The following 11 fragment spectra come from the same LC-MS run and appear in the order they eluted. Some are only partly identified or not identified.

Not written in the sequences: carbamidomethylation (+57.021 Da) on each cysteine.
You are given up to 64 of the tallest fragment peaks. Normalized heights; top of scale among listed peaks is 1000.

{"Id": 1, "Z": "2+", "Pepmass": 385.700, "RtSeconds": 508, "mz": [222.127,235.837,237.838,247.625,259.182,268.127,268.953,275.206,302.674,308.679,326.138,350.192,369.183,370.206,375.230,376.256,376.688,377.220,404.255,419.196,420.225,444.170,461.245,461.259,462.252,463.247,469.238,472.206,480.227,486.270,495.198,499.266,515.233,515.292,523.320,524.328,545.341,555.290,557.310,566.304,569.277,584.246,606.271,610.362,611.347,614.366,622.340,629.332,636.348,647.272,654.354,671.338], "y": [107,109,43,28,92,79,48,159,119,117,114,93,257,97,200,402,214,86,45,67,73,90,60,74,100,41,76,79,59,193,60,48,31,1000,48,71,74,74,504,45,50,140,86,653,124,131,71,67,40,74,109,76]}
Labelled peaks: no assignments
Matches: not identified

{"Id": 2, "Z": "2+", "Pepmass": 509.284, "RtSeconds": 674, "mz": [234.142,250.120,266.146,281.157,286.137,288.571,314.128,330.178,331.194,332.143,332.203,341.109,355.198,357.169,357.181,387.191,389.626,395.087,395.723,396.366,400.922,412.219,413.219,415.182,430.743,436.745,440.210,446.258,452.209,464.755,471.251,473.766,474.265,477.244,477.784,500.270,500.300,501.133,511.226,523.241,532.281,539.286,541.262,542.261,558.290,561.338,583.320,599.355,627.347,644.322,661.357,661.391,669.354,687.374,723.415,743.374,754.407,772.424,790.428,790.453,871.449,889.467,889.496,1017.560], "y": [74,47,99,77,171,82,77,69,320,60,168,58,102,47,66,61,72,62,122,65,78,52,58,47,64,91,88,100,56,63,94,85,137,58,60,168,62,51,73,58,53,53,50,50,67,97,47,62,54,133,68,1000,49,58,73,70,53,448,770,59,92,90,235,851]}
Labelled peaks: no assignments
Matches: no peptide assigned

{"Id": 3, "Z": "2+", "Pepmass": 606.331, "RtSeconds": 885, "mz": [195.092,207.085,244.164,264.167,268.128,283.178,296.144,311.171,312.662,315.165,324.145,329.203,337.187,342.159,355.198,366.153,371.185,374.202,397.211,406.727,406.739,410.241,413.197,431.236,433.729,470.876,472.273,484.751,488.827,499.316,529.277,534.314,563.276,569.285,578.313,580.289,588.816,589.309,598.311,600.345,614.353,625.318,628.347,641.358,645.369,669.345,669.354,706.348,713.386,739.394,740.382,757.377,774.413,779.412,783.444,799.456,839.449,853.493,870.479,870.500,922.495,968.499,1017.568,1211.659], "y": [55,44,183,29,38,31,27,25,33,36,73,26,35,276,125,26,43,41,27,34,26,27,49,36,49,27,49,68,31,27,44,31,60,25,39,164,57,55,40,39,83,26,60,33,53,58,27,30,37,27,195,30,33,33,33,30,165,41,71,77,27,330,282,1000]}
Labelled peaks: no assignments
Matches: unknown

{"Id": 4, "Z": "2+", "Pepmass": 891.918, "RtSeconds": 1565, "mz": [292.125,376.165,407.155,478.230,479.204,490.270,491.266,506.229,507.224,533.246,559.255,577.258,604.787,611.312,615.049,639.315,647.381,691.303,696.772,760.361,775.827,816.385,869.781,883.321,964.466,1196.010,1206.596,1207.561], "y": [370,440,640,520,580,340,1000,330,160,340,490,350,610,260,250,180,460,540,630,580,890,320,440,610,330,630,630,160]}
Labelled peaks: no assignments
Matches: not identified

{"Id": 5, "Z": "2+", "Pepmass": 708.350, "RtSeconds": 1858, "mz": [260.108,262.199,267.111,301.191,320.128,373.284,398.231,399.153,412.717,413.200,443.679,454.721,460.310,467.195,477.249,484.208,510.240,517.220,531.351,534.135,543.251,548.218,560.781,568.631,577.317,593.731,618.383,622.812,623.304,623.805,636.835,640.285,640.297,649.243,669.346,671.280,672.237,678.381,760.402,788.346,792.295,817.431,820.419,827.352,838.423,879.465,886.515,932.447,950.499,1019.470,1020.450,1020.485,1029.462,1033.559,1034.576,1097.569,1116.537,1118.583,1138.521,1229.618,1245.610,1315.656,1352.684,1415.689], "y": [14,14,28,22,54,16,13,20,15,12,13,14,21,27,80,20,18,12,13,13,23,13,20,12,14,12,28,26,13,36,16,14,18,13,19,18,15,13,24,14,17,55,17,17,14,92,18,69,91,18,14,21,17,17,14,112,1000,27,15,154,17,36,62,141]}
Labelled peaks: no assignments
Matches: not identified
Some peaks fit a peptide that may have been co-isolated: TAM[+15.9949]FANM[+15.9949]SASLIK [z=2] - b3+ 320.13, y3+ 373.28, y4+ 460.31, b4+ 467.20, y5+ 531.35, y6+ 618.38, y8+ 879.47, y9+ 950.50, y10+ 1097.57

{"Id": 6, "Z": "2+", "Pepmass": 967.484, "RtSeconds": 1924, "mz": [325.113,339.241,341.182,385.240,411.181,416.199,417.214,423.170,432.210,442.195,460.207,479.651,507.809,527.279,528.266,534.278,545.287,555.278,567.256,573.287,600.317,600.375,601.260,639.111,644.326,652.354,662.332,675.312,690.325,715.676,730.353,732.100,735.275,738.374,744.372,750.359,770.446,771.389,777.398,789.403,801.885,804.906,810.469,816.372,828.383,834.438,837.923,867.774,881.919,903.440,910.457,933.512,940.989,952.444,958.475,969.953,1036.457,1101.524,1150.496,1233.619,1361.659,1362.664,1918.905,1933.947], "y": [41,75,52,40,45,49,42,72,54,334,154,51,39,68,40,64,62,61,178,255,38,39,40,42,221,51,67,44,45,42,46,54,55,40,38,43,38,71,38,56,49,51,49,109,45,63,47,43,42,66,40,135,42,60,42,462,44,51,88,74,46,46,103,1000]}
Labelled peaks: no assignments
Matches: no reliable match

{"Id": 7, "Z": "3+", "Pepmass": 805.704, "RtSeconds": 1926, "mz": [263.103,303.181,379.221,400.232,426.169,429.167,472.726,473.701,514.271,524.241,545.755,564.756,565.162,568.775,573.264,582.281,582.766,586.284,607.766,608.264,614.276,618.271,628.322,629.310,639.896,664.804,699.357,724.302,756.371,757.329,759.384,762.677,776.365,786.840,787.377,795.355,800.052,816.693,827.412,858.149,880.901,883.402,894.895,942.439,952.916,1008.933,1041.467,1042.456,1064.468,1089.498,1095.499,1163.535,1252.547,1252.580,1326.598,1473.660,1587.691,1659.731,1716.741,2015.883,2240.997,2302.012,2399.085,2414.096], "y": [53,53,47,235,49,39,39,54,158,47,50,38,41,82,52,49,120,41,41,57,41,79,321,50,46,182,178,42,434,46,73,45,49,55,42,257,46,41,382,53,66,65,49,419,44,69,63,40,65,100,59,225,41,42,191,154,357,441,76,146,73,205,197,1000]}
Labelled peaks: no assignments
Matches: unidentified

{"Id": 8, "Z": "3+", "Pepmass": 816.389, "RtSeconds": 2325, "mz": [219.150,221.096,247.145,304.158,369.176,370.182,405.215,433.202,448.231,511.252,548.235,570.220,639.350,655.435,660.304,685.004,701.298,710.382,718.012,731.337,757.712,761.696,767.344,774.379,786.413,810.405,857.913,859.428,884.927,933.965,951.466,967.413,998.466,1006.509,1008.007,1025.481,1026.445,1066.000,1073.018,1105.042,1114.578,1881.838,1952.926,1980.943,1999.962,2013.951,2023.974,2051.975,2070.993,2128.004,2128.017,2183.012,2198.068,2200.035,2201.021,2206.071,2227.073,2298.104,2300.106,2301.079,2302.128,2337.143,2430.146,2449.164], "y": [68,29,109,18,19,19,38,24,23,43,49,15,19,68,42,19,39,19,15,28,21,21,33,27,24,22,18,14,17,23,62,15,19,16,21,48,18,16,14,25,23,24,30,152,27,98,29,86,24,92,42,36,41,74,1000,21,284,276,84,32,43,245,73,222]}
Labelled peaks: no assignments
Matches: no reliable match

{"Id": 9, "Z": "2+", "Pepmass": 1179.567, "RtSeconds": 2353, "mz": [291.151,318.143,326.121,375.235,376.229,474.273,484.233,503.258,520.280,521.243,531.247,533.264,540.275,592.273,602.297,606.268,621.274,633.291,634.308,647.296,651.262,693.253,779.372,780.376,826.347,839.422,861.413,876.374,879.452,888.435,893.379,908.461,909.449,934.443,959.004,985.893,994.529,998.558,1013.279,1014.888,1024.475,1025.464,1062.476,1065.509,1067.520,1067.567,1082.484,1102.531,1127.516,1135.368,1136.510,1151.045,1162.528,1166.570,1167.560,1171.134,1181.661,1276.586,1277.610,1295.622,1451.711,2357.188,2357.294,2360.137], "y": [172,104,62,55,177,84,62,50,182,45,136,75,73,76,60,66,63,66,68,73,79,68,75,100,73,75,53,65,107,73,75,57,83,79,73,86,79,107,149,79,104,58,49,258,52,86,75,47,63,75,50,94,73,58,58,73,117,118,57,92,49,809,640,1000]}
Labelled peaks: no assignments
Matches: not identified
Some peaks fit a peptide that may have been co-isolated: AYATLMQQNGLTPETYEASLR [z=2] - y3+ 375.24, b5+ 520.28, b7+ 779.37, y7+ 839.42, y10+ 1166.57

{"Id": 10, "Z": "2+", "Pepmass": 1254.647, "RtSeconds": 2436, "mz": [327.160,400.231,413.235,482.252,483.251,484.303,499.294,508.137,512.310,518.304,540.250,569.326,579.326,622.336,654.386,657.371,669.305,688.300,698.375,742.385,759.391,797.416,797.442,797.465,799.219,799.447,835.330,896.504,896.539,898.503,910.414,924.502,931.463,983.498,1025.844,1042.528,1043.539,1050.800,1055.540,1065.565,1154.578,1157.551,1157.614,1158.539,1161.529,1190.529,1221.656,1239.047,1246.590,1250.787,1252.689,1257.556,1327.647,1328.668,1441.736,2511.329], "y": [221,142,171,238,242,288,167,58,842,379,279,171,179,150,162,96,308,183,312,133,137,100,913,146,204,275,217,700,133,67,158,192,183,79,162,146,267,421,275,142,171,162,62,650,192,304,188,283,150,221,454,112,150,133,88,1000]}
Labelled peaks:
569.33: b5+
698.38: b6+
896.50: y7+
983.50: b9+
Matches:
  MRALPEGLDEARLCHAWILTR | 0.60

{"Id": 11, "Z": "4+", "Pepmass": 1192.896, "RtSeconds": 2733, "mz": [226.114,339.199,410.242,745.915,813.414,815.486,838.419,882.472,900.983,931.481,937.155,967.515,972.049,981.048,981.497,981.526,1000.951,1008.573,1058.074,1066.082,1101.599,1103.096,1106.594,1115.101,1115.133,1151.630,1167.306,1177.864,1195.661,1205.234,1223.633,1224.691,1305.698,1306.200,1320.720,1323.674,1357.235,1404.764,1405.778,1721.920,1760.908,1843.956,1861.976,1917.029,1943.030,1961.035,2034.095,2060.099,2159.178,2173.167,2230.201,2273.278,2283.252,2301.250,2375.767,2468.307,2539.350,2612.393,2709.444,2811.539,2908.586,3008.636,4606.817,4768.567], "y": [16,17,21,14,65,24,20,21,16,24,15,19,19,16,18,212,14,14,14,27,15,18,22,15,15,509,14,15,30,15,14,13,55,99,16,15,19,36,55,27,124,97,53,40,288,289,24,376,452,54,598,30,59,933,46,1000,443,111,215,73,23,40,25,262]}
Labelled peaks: no assignments
Matches: no confident match

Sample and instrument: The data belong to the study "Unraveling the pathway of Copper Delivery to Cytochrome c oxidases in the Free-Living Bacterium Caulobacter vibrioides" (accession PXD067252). Sample species: Caulobacter vibrioides NA1000. Sample conditions: strain: NA1000; material: whole cells. The protease here was trypsin. MS used: timsTOF Pro.